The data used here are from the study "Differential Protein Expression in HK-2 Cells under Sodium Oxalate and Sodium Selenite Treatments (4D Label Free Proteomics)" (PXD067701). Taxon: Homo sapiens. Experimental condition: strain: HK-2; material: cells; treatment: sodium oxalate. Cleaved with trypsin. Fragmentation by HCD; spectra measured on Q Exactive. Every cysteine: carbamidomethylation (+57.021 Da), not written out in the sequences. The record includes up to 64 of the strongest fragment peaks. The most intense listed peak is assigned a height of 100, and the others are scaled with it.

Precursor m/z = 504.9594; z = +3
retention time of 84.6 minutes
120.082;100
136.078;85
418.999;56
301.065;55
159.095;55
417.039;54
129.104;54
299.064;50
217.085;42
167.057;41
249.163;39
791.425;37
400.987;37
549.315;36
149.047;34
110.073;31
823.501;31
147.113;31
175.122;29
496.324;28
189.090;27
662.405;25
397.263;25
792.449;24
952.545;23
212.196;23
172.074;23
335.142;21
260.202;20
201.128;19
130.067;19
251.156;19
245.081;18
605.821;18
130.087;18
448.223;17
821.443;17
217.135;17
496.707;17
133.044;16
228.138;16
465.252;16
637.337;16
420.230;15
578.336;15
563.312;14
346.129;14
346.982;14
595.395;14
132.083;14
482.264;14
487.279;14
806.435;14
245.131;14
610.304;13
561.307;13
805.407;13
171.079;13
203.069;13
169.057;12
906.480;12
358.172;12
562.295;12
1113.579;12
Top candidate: IYGNIEDLVVHIK, probability 99%
Formula: C70H113N17O20
Mass error: +14.3 ppm
Share of listed intensity explained: 26%
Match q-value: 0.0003
Protein: Alkyldihydroxyacetonephosphate synthase, peroxisomal (AGPS, O00116)
Position in protein: 325-337
Protein's organism: Homo sapiens
Fragment assignments: [(110.073, "immonium H"), (129.104, "y1-H2O"), (130.087, "y1-NH3"), (136.078, "immonium Y"), (147.113, "y1"), (249.163, "a2"), (260.202, "y2"), (397.263, "y3"), (448.223, "b4"), (496.324, "y4"), (561.307, "b5"), (595.395, "y5"), (823.501, "y7"), (952.545, "y8")]